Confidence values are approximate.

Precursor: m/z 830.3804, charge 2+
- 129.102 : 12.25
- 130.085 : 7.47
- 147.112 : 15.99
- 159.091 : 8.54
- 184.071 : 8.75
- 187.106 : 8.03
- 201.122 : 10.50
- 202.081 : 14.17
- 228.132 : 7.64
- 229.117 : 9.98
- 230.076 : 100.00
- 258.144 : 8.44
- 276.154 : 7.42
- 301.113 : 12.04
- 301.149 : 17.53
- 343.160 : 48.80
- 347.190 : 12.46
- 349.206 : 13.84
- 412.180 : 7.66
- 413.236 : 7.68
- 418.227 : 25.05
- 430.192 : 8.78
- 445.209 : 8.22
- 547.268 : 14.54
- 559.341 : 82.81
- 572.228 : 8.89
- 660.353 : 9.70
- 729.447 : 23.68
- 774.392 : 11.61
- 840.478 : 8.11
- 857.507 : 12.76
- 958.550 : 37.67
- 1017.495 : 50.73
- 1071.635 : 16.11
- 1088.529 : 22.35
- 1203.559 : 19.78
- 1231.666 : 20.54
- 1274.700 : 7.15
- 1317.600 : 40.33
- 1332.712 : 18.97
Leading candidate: NDINDAWGNLEAAEK (high, 99%)
Formula: C70H106N20O27
Theoretical neutral mass: 1658.7536 Da
Mass error: -4.4 ppm
Explained intensity: 61%
Source protein: Alpha-actinin-1-like (LOC116297027, A0A6P8HXB0)
Location: 357-371
Precursor neutral mass: 1658.746 Da
Peptide ends: one end was not made by the enzyme
Order taken from the database: N1-D2, W7-G8
Marked peaks: 147.112 -> y(1), 276.154 -> y(2), 347.190 -> y(3), 418.227 -> y(4), 547.268 -> y(5), 660.353 -> y(6), 774.392 -> y(7), 1017.495 -> y(9), 1088.529 -> y(10), 1203.559 -> y(11), 1317.600 -> y(12), 230.076 -> b(2), 343.160 -> b(3), 572.228 -> b(5), 129.102 -> y(1)-H2O, 130.085 -> y(1)-NH3, 258.144 -> y(2)-H2O, 202.081 -> a(2), 201.122 -> internal-DI-CO, 228.132 -> internal-IN, 229.117 -> internal-DI, 301.113 -> internal-NDA, 159.091 -> immonium W

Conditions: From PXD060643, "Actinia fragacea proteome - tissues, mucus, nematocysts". Source organism: Actinia fragacea. Sample conditions: extract: SDT buffer protein extract, trypsin digest. Digestion protease: trypsin. The measurements used Q Exactive HF as the mass spectrometer and HCD for fragmentation.